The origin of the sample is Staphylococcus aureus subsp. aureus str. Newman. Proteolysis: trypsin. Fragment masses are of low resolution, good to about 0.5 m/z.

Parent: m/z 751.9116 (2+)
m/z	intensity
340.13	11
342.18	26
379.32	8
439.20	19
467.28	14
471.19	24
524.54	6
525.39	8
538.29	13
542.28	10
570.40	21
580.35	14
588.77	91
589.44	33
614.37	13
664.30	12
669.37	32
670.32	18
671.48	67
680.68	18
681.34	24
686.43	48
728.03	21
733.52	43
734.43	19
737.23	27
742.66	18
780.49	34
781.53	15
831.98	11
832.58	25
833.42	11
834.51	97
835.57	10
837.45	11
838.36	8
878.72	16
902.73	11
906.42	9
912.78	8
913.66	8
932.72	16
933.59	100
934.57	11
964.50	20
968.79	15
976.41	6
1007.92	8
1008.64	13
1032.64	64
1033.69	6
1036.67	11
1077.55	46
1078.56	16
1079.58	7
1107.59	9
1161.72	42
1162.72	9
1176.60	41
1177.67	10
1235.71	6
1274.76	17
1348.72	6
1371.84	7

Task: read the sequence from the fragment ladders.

Precursor neutral mass is 1501.809 Da (m/z 751.9116, charge state 2+).

The y series goes from the C-terminus, and its starting value is water plus a proton (19.018):
y(n) 614.37: +595.35 = a stretch that the mass alone does not identify
y(n) 671.48: +57.11 = G
y(n) 834.51: +163.03 = Y
y(n) 933.59: +99.08 = V
y(n) 1032.64: +99.05 = V
y(n) 1161.72: +129.08 = E
y(n) 1274.76: +113.04 = L/I
y(n) 1371.84: +97.08 = P
Spacing between the final y ion and MH+: 130.98 = M

The b series is read from the N-terminus and starts from a proton (1.007):
b(n) 342.18: +341.17 = a stretch that the mass alone does not identify
b(n) 471.19: +129.01 = E
b(n) 570.40: +99.21 = V
b(n) 669.37: +98.97 = V
b(n) 832.58: +163.21 = Y
b(n) 1036.67: +204.09 = a gap (could be F + G, or G + M(+15.99), in either order)
b(n) 1107.59: +70.92 = A
b(n) 1235.71: +128.12 = K/Q
b(n) 1348.72: +113.01 = L/I
Last b -> MH+ - H2O (whole peptide): 136.09 = a stretch that the mass alone does not identify

b 1036.67 plus y 614.37 differs from the neutral mass plus two protons by 147.22 = F

So far the sequence reads MPLEVVYGFA(K/Q)L<gap 136.09>, with masses in place of the unread parts. I and L are not distinguished.

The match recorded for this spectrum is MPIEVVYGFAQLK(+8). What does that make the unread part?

K(+8) accounts for the 136.09 gap (calc. 136.109).
Its calculated mass is 1501.809 Da, and the precursor gives 1501.809.

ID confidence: 99%
Peak identities: y5 614.37; y6 671.48; y7 834.51; y8 933.59; y9 1032.64; y10 1161.72; y11 1274.76; y12 1371.84; y12++ 686.43; b3 342.18; b4 471.19; b5 570.40; b6 669.37; b7 832.58; b9 1036.67; b10 1107.59; b11 1235.71; b12 1348.72; y3-NH3 379.32; a5 542.28; y4 or y8++ 467.28; b6 isotope 670.32; b7 isotope 833.42; y7 isotope 835.57; y8 isotope 934.57; y9 isotope 1033.69; y10 isotope 1162.72